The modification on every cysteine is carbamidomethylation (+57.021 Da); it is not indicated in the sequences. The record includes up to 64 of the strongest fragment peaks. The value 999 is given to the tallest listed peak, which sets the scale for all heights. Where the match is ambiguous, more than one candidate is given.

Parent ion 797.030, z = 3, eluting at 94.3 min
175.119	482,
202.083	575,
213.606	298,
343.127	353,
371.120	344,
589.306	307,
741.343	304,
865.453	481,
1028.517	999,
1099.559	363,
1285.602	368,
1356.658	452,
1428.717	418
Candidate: SNGEYTYFAADAAYYLNKGDR (strong)
Formula: C107H149N27O36
Bonds covered: 7 of 20
Neutral mass: 2388.068 Da
Fragment annotation:
175.119	482 y1,
202.083	575 b2,
213.606	298 ?,
343.127	353 ?,
371.120	344 b4-NH3,
589.306	307 y5,
741.343	304 ?,
865.453	481 y7,
1028.517	999 y8,
1099.559	363 y9,
1285.602	368 ?,
1356.658	452 y12,
1428.717	418 ?

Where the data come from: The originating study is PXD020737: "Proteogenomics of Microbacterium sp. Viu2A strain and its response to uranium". In terms of species, the sample is from Microbacterium sp. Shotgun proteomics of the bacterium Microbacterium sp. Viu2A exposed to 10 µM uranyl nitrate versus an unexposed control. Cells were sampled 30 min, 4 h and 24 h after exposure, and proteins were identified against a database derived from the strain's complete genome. Proteins were proteolysed with trypsin. Instrument: Q Exactive HF.